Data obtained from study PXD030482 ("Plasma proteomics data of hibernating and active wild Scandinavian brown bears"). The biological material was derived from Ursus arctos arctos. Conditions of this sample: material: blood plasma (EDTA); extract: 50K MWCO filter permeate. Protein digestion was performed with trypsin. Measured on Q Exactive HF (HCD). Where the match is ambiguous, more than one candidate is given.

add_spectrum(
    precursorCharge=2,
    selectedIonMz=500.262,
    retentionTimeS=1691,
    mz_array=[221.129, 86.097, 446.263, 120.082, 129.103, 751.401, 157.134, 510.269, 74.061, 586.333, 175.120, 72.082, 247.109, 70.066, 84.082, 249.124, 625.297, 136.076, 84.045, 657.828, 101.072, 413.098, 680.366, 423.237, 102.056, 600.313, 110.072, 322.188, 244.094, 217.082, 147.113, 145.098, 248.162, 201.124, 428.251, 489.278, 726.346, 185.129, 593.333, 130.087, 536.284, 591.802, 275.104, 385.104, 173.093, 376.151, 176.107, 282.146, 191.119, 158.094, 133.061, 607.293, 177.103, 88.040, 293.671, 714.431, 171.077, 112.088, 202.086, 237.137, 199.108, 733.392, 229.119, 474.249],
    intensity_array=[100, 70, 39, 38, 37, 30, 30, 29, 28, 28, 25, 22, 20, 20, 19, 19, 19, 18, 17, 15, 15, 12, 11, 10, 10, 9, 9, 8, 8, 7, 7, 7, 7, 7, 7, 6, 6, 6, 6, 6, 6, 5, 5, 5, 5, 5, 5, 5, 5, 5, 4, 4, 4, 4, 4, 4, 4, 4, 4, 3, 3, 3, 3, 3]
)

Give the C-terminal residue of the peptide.
K = lysine.

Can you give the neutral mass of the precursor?
998.509 Da, calculated as (m/z − 1.00728) × 2.

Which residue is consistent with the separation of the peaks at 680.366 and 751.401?
Spacing 71.035 -> alanine (A), residue mass 71.037.

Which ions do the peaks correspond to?
immonium P 70.066; a1 74.061; immonium K-NH3 84.082; immonium F 120.082; y1-H2O 129.103; y1-NH3 130.087; y1 147.113; a2 221.129; y2 248.162; b2 249.124; y4-H2O 428.251; y4 446.263; y5 593.333; y6 680.366; y7-H2O 733.392; y7 751.401

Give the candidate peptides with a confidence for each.
TFASFPTTK
Conf.: firm, 99%

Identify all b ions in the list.
b2.

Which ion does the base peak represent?
The peak at m/z 221.129 comes from a2, that is, the first 2 residues (TF), charge 1+, minus CO.